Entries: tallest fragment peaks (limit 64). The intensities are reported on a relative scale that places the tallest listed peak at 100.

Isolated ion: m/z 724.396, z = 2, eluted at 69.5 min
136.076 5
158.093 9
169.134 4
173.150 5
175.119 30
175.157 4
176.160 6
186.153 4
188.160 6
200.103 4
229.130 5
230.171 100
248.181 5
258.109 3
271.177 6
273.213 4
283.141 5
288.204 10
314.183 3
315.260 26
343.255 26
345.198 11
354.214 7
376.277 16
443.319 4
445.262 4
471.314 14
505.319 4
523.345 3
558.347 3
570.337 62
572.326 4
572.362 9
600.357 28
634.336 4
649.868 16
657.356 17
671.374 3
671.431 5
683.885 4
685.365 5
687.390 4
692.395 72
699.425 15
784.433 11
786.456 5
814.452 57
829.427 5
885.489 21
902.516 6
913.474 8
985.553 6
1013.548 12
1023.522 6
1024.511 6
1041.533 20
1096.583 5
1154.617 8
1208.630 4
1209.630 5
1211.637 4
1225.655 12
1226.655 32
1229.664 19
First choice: [+229.1629]-IQEVDAQM[+15.9949]LR
Estimated probability: 99%
Other candidates: none in contention
PTMs: a TMT 6/10/11-plex tag on the N-terminus and oxidation on M8 | Elemental formula: C58[13C]4H107N16[15N]O20S | Calculated mass: 1446.7704 Da | Matched intensity: 68% | Backbone bonds with an ion: 9 of 9 | Protein: Cytochrome b-c1 complex subunit 1, mitochondrial (Uqcrc1, Q9CZ13) | Taxon: Mus musculus | Order taken from the database: none
Fragment ions:
136.076 5 ?
158.093 9 y1-NH3
169.134 4 ?
173.150 5 ?
175.119 30 y1
175.157 4 ?
176.160 6 ?
186.153 4 ?
188.160 6 ?
200.103 4 ?
229.130 5 ?
230.171 100 tag ion
248.181 5 ?
258.109 3 ?
271.177 6 y2-NH3
273.213 4 ?
283.141 5 ?
288.204 10 y2
314.183 3 ?
315.260 26 a1
343.255 26 b1
345.198 11 ?
354.214 7 ?
376.277 16 ?
443.319 4 a2
445.262 4 ?
471.314 14 b2
505.319 4 ?
523.345 3 ?
558.347 3 ?
570.337 62 y5-CH4SO
572.326 4 ?
572.362 9 a3
600.357 28 b3
634.336 4 y5
649.868 16 ?
657.356 17 ?
671.374 3 ?
671.431 5 a4
683.885 4 ?
685.365 5 y6-CH4SO
687.390 4 ?
692.395 72 parent-CH4SO 2+
699.425 15 b4
784.433 11 y7-CH4SO
786.456 5 a5
814.452 57 b5
829.427 5 ?
885.489 21 b6
902.516 6 ?
913.474 8 y8-CH4SO
985.553 6 a7
1013.548 12 b7
1023.522 6 ?
1024.511 6 ?
1041.533 20 y9-CH4SO
1096.583 5 b8-CH4SO
1154.617 8 ?
1208.630 4 ?
1209.630 5 ?
1211.637 4 ?
1225.655 12 ?
1226.655 32 ?
1229.664 19 ?

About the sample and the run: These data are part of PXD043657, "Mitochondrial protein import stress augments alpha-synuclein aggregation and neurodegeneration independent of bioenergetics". Origin (species): Mus musculus. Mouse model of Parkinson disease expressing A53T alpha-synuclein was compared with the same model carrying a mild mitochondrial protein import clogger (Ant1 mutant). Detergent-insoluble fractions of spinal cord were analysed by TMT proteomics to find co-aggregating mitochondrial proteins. Recorded for this sample: material: spinal cord, Triton X-100 insoluble fraction; extract: 0.5% Triton X-100 insoluble fraction. The digest was prepared with trypsin. Mass spectrometer: Orbitrap Fusion Lumos.